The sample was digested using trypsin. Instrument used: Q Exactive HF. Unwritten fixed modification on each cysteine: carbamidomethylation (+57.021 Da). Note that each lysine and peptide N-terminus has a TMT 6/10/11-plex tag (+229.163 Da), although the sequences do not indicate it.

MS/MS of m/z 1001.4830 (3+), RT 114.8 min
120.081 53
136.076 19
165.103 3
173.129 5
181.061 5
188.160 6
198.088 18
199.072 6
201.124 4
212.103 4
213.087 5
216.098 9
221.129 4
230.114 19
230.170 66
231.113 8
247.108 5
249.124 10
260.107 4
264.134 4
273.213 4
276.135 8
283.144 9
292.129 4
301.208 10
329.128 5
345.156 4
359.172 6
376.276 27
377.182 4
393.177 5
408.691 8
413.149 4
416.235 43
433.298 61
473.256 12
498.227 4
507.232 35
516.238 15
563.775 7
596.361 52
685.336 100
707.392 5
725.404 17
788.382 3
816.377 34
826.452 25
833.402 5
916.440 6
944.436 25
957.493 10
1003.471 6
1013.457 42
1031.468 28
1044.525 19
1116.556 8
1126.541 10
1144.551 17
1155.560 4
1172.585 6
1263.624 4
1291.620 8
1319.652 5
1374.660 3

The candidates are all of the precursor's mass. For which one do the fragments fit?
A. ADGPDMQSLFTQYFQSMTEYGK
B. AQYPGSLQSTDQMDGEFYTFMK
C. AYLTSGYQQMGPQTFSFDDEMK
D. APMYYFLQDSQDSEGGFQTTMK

Candidate A, ADGPDMQSLFTQYFQSMTEYGK.

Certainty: 0.99
Peak annotations: 376.276 is y(1), 433.298 is y(2), 596.361 is y(3), 725.404 is y(4), 826.452 is y(5), 957.493 is y(6), 1044.525 is y(7), 1172.585 is y(8), 1319.652 is y(9), 301.208 is b(1), 416.235 is b(2), 473.256 is b(3), 685.336 is b(5), 816.377 is b(6), 944.436 is b(7), 1031.468 is b(8), 1144.551 is b(9), 1291.620 is b(10), 707.392 is y(4)-18, 1155.560 is y(8)-17, 1013.457 is b(8)-18, 1126.541 is b(9)-18, 1374.660 is b(11)-18, 273.213 is a(1), 788.382 is a(6), 916.440 is a(7), 1003.471 is a(8), 1116.556 is a(9), 1263.624 is a(10), 173.129 is internal SL-28, 198.088 is internal QS-18, 201.124 is internal SL, 212.103 is internal TQ-18, 213.087 is internal PD, 216.098 is internal QS, 221.129 is internal FT-28, 230.114 is internal TQ, 231.113 is internal FT-18, 249.124 is internal FT, 260.107 is internal MQ, 264.134 is internal QY-28, 276.135 is internal FQ, 292.129 is internal QY, 359.172 is internal FTQ-18, 377.182 is internal FTQ, 393.177 is internal TQY, 120.081 is imm F, 136.076 is imm Y, 230.170 is intact tag